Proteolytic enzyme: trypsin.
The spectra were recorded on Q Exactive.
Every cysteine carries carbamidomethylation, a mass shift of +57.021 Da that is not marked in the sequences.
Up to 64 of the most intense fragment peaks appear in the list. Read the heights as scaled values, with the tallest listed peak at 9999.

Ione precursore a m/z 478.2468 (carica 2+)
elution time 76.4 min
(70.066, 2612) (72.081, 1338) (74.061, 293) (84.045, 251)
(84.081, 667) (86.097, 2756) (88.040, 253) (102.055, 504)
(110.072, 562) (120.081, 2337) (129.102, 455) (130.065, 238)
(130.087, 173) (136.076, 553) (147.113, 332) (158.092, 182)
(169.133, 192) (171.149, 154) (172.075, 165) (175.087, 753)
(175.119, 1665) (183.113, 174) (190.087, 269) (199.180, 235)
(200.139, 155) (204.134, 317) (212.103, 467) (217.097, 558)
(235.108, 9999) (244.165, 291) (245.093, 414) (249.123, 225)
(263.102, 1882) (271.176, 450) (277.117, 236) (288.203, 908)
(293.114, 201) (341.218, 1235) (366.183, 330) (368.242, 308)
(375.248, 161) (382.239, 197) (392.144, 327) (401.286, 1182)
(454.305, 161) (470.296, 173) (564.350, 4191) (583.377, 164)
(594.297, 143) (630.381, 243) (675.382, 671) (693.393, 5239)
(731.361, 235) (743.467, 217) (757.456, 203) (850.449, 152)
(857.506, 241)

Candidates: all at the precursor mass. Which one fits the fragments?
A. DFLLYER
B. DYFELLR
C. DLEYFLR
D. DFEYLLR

D
b and y ions that find a matching peak: 3 for A, 3 for B, 2 for C and 7 for D.

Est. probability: 0.99
Peak assignments: 84.045 is imm. E-H2O, 86.097 is imm. L/I, 88.040 is a1, 102.055 is imm. E, 120.081 is imm. F, 136.076 is imm. Y, 158.092 is y1-NH3, 175.119 is y1, 235.108 is a2, 245.093 is b2-H2O, 249.123 is int FE-CO, 263.102 is b2, 271.176 is y2-NH3, 277.117 is int FE, 288.203 is y2, 293.114 is int EY, 392.144 is b3, 401.286 is y3, 564.350 is y4, 675.382 is y5-H2O, 693.393 is y5